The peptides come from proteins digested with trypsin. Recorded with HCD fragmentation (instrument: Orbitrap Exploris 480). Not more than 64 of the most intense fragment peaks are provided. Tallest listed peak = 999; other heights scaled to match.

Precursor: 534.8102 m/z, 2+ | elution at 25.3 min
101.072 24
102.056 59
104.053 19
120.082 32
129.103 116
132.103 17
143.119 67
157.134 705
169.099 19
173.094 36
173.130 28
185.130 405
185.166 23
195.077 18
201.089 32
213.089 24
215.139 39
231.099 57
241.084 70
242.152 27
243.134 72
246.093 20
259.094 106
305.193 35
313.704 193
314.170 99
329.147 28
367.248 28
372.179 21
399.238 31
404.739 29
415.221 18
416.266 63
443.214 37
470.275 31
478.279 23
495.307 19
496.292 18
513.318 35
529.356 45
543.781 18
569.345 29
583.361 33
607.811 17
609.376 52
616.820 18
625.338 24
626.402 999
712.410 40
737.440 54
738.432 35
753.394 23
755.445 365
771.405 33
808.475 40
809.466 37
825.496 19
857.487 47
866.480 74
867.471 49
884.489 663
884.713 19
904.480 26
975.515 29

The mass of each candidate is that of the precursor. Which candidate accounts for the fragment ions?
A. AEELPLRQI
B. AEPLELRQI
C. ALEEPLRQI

C - ALEEPLRQI. Count of matched b and y ions: 8 for A, 5 for B and 11 for C.

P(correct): 99%
Annotated peaks:
626.402 → y5
157.134 → a2
884.489 → y7
185.130 → b2
755.445 → y6
313.704 → y5++
259.094 → internal EE
314.170 → b3
866.480 → y7-H2O
243.134 → y2-NH3
241.084 → internal EE-H2O
416.266 → y3
102.056 → imm E
231.099 → internal EE-CO
737.440 → y6-H2O
609.376 → y5-NH3
867.471 → y7-NH3
529.356 → y4
809.466 → b7
443.214 → b4
305.193 → y5-NH3++
399.238 → y3-NH3
367.248 → internal PLR
242.152 → y2-H2O
101.072 → imm Q
372.179 → internal LEE
495.307 → internal PLRQ
496.292 → internal EPLR
415.221 → a4
132.103 → y1